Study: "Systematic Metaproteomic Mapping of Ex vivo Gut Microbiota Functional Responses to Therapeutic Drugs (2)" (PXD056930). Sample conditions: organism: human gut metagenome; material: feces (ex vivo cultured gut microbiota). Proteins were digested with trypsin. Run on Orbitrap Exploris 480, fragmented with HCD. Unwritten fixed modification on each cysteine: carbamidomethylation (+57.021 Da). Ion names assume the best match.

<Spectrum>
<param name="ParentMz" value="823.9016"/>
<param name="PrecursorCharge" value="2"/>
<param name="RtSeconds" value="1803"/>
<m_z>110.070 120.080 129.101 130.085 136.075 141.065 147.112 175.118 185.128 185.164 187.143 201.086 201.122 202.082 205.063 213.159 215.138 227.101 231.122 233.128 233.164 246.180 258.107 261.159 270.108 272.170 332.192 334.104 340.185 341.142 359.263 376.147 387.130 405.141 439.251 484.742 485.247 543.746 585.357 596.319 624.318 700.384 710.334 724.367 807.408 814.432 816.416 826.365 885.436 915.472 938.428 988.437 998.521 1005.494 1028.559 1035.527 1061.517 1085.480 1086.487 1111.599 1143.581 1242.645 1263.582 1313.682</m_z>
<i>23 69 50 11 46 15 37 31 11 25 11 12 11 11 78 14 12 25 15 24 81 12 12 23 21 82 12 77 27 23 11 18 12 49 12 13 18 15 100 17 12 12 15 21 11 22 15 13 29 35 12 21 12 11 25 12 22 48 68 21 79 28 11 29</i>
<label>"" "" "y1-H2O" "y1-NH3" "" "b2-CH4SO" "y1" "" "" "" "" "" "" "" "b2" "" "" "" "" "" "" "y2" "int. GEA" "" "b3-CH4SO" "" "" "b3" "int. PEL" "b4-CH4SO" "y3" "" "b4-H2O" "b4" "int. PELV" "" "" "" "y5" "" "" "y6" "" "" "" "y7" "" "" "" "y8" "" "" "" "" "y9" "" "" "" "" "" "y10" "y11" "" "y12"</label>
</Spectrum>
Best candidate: M[Oxidation]GEAVDLTNDPELVK (firm)
Monoisotopic mass: 1645.7869 Da; Mass error: +1.1 ppm; Explained intensity: 44%; Bond coverage: 12 of 14; Observed mass: 1645.789 Da; Order taken from the database: M1-G2, P11-E12